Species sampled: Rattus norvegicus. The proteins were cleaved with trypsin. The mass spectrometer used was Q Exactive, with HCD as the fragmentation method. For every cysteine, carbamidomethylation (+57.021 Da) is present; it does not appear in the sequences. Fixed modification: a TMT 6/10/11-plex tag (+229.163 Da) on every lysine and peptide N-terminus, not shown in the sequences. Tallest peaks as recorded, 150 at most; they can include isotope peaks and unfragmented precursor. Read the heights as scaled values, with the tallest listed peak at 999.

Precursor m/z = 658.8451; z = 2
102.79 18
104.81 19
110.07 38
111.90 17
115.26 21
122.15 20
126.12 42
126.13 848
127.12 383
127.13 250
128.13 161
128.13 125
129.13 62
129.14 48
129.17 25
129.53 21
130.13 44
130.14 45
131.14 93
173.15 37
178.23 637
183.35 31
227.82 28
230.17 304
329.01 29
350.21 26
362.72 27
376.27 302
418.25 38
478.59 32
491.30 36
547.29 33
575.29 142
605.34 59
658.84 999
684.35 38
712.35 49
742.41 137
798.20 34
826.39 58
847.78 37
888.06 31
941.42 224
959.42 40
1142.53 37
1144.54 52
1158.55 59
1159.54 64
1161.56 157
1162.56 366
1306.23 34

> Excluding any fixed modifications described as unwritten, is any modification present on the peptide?
No, none to report.

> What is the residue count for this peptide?
Residues: 7.

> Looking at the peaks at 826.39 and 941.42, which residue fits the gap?
The spacing comes out at 115.03. That corresponds to aspartate (D), residue mass 115.03.

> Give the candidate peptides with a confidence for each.
SEEHNDK
Conf.: 95%
Other possibilities: none close

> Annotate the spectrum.
110.07 [imm H], 126.12 [reporter], 126.13 [reporter], 127.12 [reporter], 127.13 [reporter], 128.13 [reporter], 128.13 [reporter], 129.13 [reporter], 129.14 [reporter], 130.13 [reporter], 130.14 [reporter], 131.14 [reporter], 230.17 [tag ion], 376.27 [y1+], 418.25 [a2+], 491.30 [y2+], 547.29 [a3+], 575.29 [b3+], 605.34 [y3+], 658.84 [p++], 684.35 [a4+], 712.35 [b4+], 742.41 [y4+], 826.39 [b5+], 941.42 [b6+]

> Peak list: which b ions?
b3, b4, b5 and b6.